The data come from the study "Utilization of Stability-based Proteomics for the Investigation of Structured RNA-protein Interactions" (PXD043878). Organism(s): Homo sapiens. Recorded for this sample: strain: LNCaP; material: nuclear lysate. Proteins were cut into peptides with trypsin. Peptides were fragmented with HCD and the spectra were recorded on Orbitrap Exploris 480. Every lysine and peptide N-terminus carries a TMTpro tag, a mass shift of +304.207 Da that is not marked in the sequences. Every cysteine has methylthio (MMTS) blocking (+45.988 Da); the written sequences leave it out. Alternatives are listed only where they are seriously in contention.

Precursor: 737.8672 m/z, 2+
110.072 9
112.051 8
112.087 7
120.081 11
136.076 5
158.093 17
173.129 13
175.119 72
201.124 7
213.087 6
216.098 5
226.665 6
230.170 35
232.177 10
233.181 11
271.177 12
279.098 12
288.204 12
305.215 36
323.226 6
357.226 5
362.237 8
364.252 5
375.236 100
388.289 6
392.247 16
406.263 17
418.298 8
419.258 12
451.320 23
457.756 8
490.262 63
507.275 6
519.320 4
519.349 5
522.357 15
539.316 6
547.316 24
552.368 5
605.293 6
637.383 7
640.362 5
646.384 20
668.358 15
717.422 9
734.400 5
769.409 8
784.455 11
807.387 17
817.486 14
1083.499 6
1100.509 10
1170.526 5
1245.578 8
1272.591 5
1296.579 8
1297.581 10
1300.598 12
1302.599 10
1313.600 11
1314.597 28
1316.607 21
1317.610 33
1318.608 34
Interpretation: SFETTDDSLR [almost certain, 99%]
Formula: C56[13C]7H100N14[15N]2O24
Monoisotopic mass: 1473.7272 Da
Precursor mass error: -5.0 ppm
Explained intensity: 47%
Bonds covered: 9 of 9
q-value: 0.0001
Protein: Heterogeneous nuclear ribonucleoprotein A3 (HNRNPA3, P51991)
Species: Homo sapiens
Peptide ends: one end was not made by the enzyme
Assignments: y1 (175.119), y2 (288.204), y3 (375.236), y4 (490.262), y5 (605.293), y7 (807.387), y9 (1083.499), b1 (392.247), b2 (539.316), b3 (668.358), b4 (769.409), b7 (1100.509), y1-NH3 (158.093), y2-NH3 (271.177), y3-H2O (357.226), a1 (364.252), a3 (640.362), internal SL-CO (173.129), internal SL (201.124), immonium R-NH3 (112.087), immonium F (120.081), tag ion (305.215)